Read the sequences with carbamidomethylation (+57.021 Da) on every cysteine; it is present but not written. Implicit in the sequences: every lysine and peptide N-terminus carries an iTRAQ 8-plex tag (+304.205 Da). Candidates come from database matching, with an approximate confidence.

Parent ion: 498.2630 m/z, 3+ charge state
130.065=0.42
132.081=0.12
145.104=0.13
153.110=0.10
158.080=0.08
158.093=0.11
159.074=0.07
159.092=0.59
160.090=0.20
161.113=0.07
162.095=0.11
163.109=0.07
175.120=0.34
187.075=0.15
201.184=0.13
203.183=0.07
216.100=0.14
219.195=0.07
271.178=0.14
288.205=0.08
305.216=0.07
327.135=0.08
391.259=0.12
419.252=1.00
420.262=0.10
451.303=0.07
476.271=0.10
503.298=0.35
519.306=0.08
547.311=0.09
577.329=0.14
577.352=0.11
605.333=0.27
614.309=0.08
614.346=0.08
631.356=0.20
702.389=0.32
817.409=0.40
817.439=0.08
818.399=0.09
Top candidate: NWADAQSQLR (confidence 99%)
Molecular formula: C57[13C]7H101N20[15N]O20; Theoretical neutral mass: 1491.7737 Da; Precursor error: -4.4 ppm; Cleavages seen: 8 of 9; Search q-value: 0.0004; Protein match: Protein transport protein SEC23 (SEC23B, A0ABI7VWI9); Observed mass: 1491.767 Da; Residues the ladder does not order: S7-Q8
Ions assigned: 419.252 b1+, 159.092 immonium W, 817.409 y7+, 503.298 y4+, 175.120 y1+, 702.389 y6+, 605.333 b2+, 631.356 y5+, 577.329 a2+, 216.100 int. QS, 271.178 y2-NH3+, 391.259 a1+, 158.093 y1-NH3+, 288.205 y2+, 305.216 tag ion

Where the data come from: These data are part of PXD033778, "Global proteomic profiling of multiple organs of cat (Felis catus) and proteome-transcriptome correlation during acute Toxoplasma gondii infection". Sample origin: Felis catus. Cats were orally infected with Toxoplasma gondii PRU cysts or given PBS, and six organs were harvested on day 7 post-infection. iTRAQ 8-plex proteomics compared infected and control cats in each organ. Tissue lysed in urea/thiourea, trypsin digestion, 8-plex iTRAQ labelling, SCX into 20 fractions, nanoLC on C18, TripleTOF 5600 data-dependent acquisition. Sample conditions: time: 7 days post-infection. The protease used was trypsin. The data come from TripleTOF 5600.